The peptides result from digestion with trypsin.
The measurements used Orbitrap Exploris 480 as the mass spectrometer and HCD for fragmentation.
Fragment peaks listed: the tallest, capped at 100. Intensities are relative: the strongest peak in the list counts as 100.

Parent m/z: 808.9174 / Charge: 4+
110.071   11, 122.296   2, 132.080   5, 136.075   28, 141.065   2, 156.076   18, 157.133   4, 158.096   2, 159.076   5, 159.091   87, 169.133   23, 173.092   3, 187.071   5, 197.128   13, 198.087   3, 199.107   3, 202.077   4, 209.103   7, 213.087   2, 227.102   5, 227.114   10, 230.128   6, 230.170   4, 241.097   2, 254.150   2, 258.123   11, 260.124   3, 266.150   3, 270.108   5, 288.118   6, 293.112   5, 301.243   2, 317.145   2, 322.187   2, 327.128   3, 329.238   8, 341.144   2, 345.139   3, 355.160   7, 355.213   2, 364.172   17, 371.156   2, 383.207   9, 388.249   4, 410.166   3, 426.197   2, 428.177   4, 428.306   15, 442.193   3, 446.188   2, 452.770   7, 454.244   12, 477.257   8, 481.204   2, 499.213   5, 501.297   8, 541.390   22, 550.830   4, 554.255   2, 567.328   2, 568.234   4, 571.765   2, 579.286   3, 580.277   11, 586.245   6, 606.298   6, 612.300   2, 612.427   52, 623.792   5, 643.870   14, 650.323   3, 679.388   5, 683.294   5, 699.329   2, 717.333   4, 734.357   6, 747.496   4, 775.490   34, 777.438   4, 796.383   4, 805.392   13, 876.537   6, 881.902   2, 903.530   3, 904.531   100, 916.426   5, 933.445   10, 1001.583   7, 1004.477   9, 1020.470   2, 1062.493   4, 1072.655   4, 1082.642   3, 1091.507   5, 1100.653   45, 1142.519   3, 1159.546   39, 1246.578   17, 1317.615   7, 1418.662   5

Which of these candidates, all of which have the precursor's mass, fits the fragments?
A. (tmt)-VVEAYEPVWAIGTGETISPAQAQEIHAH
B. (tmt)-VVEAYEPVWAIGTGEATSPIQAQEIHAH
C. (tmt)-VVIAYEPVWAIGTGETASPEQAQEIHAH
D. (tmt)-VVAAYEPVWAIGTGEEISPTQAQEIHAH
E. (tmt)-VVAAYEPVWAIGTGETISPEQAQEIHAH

C: (tmt)-VVIAYEPVWAIGTGETASPEQAQEIHAH.

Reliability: very high, 99%
Fragment matches:
156.08 y1
227.11 y2
364.17 y3
477.26 y4
606.30 y5
734.36 y6
805.39 y7
933.45 y8
1062.49 y9
1159.55 y10
580.28 y10++
1246.58 y11
623.79 y11++
1317.62 y12
1418.66 y13
881.90 y17++
329.24 b1
428.31 b2
541.39 b3
612.43 b4
775.49 b5
904.53 b6
1001.58 b7
1100.65 b8
209.10 y2-H2O
717.33 y6-NH3
916.43 y8-NH3
1142.52 y10-NH3
571.77 y10-NH3++
1082.64 b8-H2O
301.24 a1
747.50 a5
876.54 a6
1072.66 a8
141.07 GT-H2O internal
159.08 GT internal
169.13 PV-CO internal
173.09 TA internal
187.07 GE internal
197.13 PV internal
199.11 EP-CO internal
227.10 EP internal
230.13 WA-CO internal
258.12 WA internal
260.12 TAS internal
270.11 TGE-H2O internal
288.12 TGE internal
293.11 YE internal
322.19 IHA internal
345.14 GTGE internal
355.16 PEQ internal
383.21 PVW internal
426.20 PEQA internal
442.19 SPEQ internal
454.24 PVWA internal
554.26 PEQAQ internal
567.33 PVWAI internal
683.29 PEQAQE internal
110.07 Imm-H
136.08 Imm-Y
159.09 Imm-W
230.17 cleaved tag